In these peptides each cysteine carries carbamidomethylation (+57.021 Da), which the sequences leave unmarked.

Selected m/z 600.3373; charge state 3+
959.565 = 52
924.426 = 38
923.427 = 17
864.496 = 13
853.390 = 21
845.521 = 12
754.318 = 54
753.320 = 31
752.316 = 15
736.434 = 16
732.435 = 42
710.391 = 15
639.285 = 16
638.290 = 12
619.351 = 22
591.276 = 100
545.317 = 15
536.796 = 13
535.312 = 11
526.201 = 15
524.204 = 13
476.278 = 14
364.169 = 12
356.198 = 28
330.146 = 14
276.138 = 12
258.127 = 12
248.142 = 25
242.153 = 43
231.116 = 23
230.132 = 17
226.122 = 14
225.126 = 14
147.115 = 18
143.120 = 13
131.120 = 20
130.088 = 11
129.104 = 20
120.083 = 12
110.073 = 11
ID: HKLTETPQQFITLDK
Assignment confidence: 90%
Modifications: none
Precursor error: +15.3 ppm
Explained intensity: 18%
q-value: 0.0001
Fragment annotation: immonium H = 110.07, immonium F = 120.08, y1-H2O+ = 129.10, y1-NH3+ = 130.09, y1+ = 147.12, y4-NH3++ = 230.13, y4+ = 476.28, y9-NH3++ = 536.80, b6+ = 710.39, y6+ = 736.43, y7+ = 864.50
Looks chimeric with: IQNILTTNVGK, charge 2, m/z 600.86; its peaks: b2+ = 242.15, b3+ = 356.20, y6+ = 619.35, y7+ = 732.44, y8+ = 845.52, y9+ = 959.57

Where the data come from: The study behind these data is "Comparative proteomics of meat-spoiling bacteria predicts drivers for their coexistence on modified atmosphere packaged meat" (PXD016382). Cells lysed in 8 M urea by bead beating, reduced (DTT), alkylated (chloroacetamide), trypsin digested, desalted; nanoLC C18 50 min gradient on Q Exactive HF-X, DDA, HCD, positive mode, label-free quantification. Conditions of this sample: material: bacterial cells; medium: meat simulation medium; time: exponential growth phase. Proteolysis: trypsin. Setup: Q Exactive HF-X, HCD.